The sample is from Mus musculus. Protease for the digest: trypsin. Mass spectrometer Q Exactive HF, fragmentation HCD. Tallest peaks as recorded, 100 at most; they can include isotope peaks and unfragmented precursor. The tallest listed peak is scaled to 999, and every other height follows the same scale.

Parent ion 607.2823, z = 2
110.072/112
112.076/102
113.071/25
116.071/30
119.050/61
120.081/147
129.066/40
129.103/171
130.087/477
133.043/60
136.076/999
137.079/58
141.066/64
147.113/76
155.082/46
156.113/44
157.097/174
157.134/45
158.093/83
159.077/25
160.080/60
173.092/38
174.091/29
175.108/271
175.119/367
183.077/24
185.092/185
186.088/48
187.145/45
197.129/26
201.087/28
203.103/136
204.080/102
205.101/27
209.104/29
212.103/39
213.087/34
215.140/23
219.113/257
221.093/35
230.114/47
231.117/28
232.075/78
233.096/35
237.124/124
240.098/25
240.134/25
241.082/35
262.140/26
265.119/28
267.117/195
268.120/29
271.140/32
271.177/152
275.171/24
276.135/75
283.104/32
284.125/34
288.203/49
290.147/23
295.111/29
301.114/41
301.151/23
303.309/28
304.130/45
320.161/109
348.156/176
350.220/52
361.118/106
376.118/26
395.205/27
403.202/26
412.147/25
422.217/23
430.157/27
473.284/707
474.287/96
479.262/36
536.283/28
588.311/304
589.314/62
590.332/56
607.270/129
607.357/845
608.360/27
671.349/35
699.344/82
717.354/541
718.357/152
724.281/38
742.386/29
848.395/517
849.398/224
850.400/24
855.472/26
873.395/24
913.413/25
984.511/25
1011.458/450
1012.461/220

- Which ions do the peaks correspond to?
  136.076 imm Y; 137.079 imm Y isotope; 158.093 y1-NH3; 175.108 a2; 175.119 y1; 185.092 b2-H2O; 186.088 GQ internal; 203.103 b2; 237.124 TY-CO internal; 265.119 TY internal; 267.117 YM-CO internal; 268.120 YM-CO internal isotope; 271.177 y2-NH3; 288.203 y2; 295.111 YM internal; 301.114 DGQ internal; 348.156 b3-H2O; 376.118 MED internal; 430.157 EDGQ internal; 473.284 y4; 474.287 y4 isotope; 588.311 y5; 589.314 y5 isotope; 699.344 y6-H2O; 717.354 y6; 718.357 y6 isotope; 848.395 y7; 849.398 y7 isotope; 850.400 y7 2nd isotope; 1011.458 y8; 1012.461 y8 isotope

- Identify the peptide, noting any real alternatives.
  TTYMEDGQIR
Probability: 99%